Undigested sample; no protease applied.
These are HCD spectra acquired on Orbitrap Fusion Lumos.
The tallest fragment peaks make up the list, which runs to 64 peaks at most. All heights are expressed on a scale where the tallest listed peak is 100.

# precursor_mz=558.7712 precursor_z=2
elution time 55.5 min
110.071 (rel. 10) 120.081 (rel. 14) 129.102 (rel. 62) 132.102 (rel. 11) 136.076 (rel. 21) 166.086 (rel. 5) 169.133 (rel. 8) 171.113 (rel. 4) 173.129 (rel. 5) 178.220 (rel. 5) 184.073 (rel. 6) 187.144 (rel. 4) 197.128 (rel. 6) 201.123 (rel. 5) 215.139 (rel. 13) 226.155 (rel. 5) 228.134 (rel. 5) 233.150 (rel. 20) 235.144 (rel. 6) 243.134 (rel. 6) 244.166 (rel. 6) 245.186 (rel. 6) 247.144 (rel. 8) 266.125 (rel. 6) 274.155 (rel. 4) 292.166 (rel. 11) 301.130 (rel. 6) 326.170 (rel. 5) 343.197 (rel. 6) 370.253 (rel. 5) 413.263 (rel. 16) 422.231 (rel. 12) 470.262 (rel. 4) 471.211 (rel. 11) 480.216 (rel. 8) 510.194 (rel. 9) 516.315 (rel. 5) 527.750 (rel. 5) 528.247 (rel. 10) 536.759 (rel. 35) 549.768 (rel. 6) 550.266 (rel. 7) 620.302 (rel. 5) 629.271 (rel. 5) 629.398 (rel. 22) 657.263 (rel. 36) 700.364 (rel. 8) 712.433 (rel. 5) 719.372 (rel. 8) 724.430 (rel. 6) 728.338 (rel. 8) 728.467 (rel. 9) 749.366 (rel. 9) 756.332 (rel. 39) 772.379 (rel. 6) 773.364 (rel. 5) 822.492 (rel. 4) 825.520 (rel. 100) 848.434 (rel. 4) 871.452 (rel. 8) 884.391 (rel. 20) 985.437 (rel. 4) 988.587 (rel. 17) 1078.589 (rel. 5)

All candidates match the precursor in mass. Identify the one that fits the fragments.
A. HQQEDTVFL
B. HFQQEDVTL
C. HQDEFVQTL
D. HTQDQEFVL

The answer is C. Number of matched b and y ions: 3 for A, 4 for B, 8 for C and 2 for D.

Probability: 99%
Fragment matches:
imm(H): 110.071
imm(F): 120.081
y1: 132.102
y2-H2O: 215.139
y2: 233.150
b2: 266.125
y3-H2O: 343.197
b4: 510.194
parent-H2O++: 549.768
parent-H2O++ 13C: 550.266
a5: 629.271
b5: 657.263
a6: 728.338
b6: 756.332
b7: 884.391
b8: 985.437